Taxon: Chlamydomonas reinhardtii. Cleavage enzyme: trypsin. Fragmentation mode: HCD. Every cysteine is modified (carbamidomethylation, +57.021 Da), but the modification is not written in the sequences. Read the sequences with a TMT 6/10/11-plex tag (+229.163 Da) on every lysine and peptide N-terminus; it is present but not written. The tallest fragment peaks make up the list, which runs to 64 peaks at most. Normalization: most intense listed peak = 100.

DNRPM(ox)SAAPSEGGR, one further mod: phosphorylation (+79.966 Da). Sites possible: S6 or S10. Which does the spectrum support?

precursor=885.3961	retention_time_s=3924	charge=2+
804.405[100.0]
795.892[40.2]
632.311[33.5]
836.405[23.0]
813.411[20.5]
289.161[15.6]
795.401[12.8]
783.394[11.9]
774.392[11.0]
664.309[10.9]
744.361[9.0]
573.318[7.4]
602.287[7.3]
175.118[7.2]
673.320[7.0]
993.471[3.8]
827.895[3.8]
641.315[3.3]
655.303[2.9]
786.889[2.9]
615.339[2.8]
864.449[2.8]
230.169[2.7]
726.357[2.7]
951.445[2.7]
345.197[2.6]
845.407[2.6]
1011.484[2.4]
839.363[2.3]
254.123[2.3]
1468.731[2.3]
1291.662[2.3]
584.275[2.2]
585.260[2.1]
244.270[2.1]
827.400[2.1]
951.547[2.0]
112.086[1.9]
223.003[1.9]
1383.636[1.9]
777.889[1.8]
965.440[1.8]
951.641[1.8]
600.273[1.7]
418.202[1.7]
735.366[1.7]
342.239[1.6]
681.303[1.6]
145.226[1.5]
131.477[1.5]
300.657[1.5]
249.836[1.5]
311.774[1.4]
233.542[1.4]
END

A fit to y6 at 602.287, y7 at 673.320 and y8 at 744.361 is obtained with S6 and not with S10. With the modification at S6, the peptide reads DNRPM(ox)S(ph)AAPSEGGR.

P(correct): 99%
Fragment matches:
- 112.086: R-NH3 immonium
- 175.118: y1
- 230.169: intact tag
- 289.161: y3
- 345.197: b1
- 418.202: y4
- 584.275: y6-H2O
- 585.260: y6-NH3
- 602.287: y6
- 615.339: b3
- 664.309: y13-H3PO4^2
- 673.320: y7
- 726.357: y8-H2O
- 744.361: y8
- 836.405: prec-H3PO4^2
- 1383.636: b11-H3PO4